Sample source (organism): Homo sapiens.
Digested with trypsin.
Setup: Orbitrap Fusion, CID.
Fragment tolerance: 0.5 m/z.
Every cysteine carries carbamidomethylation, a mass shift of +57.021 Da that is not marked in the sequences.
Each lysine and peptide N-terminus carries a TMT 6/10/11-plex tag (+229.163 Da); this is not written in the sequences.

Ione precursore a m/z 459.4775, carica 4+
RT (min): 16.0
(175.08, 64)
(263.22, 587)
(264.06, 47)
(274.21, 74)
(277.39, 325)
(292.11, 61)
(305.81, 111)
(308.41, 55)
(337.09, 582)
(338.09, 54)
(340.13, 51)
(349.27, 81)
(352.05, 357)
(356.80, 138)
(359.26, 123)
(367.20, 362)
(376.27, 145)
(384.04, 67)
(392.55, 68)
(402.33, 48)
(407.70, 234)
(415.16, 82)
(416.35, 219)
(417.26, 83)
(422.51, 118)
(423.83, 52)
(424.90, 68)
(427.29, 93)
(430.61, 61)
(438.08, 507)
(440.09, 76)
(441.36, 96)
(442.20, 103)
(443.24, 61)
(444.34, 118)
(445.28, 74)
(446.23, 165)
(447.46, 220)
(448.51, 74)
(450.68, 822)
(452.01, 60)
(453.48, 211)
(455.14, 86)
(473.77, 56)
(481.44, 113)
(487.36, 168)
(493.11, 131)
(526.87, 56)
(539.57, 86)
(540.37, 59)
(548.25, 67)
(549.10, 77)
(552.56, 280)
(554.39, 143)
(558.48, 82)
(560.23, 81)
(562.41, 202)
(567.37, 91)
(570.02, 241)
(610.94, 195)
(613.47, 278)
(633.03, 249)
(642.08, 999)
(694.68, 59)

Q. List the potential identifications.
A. EGHGSSSFDRELER, probability 0.99

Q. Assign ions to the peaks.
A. 175.08 y1, 570.02 y9^2, 613.47 y10^2, 642.08 y11^2, 493.11 y13^3, 359.26 b1, 416.35 b2, 277.39 b3^2, 305.81 b4^2, 349.27 b5^2, 567.37 b9^2, 558.48 b9-H2O^2, 455.14 precursor-H2O^4

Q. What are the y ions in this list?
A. y1, y9, y10, y11 and y13.